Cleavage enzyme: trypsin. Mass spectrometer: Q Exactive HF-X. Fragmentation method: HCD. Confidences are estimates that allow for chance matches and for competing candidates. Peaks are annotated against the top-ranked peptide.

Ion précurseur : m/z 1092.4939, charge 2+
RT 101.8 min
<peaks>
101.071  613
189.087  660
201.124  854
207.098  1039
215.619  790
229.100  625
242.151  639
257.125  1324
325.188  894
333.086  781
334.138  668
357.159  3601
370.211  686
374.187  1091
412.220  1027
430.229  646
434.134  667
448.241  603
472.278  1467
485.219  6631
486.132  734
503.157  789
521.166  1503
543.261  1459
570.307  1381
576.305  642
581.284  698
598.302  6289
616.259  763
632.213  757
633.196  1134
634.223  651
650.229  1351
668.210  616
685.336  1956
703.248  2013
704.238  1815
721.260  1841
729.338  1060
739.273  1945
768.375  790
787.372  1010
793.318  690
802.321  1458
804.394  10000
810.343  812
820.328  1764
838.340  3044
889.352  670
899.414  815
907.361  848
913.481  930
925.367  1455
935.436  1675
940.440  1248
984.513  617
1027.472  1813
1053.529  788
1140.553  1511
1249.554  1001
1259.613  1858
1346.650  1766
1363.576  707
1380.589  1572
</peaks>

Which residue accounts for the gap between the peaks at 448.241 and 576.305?
Gap of 128.064 observed, consistent with residue mass 128.059 for glutamine (Q).

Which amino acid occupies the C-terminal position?
Threonine (T)

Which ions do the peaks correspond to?
207.10: y2, 448.24: y4, 576.31: y5, 804.39: y7, 935.44: y8, 1259.61: y11, 1346.65: y12, 189.09: b2, 521.17: b5, 739.27: b7, 838.34: b8, 925.37: b9, 1249.55: b12, 1380.59: b13, 430.23: y4-H2O, 787.37: y7-NH3, 503.16: b5-H2O, 650.23: b6-H2O, 721.26: b7-H2O, 820.33: b8-H2O, 907.36: b9-H2O, 1363.58: b13-NH3, 810.34: a8, 201.12: internal IS, 229.10: internal MP, 242.15: internal QI, 257.13: internal QQ, 325.19: internal PNL, 333.09: internal GC[+57.0215]D, 334.14: internal DFA, 357.16: internal PMQ, 370.21: internal QQI, 412.22: internal SPNL, 434.13: internal TGC[+57.0215]D, 485.22: internal PMQQ, 598.30: internal PMQQI, 685.34: internal PMQQIS, 101.07: imm(Q)

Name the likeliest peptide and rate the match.
STGC[+57.0215]DFAVSPNLMPMQQIST
Assignment confidence: 0.99
Also possible: -

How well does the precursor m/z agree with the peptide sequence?
That is an error of +1.6 ppm, since the calculated m/z is 1092.4921.

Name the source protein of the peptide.
Succinyl-CoA:3-ketoacid coenzyme A transferase 1, mitochondrial (Oxct1, Q9D0K2), residues 501 to 520.

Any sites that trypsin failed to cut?
Missed sites: 0.